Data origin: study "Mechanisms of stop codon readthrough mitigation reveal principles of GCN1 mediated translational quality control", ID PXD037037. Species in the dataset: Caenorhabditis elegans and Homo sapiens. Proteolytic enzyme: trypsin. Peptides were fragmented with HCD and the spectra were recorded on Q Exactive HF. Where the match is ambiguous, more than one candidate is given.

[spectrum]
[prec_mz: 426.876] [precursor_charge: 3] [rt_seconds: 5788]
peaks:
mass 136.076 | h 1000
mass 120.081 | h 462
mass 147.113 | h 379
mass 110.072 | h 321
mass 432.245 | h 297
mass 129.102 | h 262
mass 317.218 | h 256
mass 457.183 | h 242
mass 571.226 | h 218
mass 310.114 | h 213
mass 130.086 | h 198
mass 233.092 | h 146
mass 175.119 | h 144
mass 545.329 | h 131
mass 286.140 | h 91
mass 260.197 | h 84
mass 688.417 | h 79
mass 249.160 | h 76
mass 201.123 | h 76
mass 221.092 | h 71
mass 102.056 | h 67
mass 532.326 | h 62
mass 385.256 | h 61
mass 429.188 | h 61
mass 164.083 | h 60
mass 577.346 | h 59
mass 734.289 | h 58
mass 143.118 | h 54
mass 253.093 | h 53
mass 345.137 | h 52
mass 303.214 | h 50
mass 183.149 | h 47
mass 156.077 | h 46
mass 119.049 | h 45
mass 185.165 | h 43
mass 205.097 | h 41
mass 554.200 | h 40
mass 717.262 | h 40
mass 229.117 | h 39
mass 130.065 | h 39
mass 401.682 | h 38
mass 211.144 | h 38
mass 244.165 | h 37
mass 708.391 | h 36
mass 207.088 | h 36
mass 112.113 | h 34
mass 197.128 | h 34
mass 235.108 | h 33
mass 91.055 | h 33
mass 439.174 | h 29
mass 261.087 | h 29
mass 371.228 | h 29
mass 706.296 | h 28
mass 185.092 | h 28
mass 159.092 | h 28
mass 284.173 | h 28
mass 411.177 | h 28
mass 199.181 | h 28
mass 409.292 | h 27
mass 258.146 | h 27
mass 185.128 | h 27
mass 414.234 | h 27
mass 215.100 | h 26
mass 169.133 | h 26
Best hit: HN(deam)GFNYIDGLK
Confidence in the match: almost certain, 98%
Chemical formula: C58H83N15O18; Theoretical neutral mass: 1277.6041 Da; Bonds covered: 9 of 10; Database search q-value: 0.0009; Protein match: NADH dehydrogenase [ubiquinone] 1 alpha subcomplex subunit 10, mitochondrial (nuo-4, Q21233); Protein positions: 51-61; Order taken from the database: H1-N2
Fragment annotation:
110.072	imm H
120.081	imm F
129.102	y1-H2O
130.086	y1-NH3
136.076	imm Y
147.113	y1
201.123	internal-ID-CO
205.097	internal-GF
229.117	internal-ID
253.093	b2
260.197	y2
286.140	internal-IDG
310.114	b3
317.218	y3
414.234	y4-H2O
429.188	a4
432.245	y4
439.174	b4-H2O
457.183	b4
545.329	y5
554.200	b5-NH3
571.226	b5
706.296	a6
708.391	y6
717.262	b6-NH3
734.289	b6